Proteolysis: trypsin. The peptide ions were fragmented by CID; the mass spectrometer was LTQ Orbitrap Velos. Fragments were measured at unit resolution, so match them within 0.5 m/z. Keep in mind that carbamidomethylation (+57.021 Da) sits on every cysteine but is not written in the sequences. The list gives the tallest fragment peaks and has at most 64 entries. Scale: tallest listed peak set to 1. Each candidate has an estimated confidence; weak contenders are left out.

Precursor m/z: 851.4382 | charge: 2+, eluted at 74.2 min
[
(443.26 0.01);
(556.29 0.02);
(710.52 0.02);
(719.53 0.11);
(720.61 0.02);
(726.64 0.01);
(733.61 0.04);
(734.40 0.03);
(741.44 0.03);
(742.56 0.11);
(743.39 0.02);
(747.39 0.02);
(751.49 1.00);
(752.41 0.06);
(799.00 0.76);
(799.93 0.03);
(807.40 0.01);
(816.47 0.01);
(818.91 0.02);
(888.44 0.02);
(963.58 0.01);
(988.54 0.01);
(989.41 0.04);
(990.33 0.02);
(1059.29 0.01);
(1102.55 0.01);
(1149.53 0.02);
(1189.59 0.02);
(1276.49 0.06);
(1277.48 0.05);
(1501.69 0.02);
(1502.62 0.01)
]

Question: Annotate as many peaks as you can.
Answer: [(443.26, "y3"), (556.29, "y4"), (741.44, "y6"), (989.41, "y8"), (1276.49, "y11"), (751.49, "y13^2+"), (742.56, "y13-18^2+"), (990.33, "y8 M+1"), (1277.48, "y11 M+1")]

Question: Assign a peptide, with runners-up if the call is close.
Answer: TVPQSSLTM(ox)GQLYEK(+4) (confidence 99%)

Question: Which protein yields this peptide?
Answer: Gamma-aminobutyric acid receptor-associated protein-like 2 (GABARAPL2, P60520), residues 83 to 97.

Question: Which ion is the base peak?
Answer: m/z 751.49 is labelled y13^2+, which refers to the last 13 residues (PQSSLTMGQLYEK), charge 2+.

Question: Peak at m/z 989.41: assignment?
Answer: Peak at m/z 989.41, assigned y8: the last 8 residues (TMGQLYEK), charge 1+.

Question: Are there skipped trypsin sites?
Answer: Count: 0.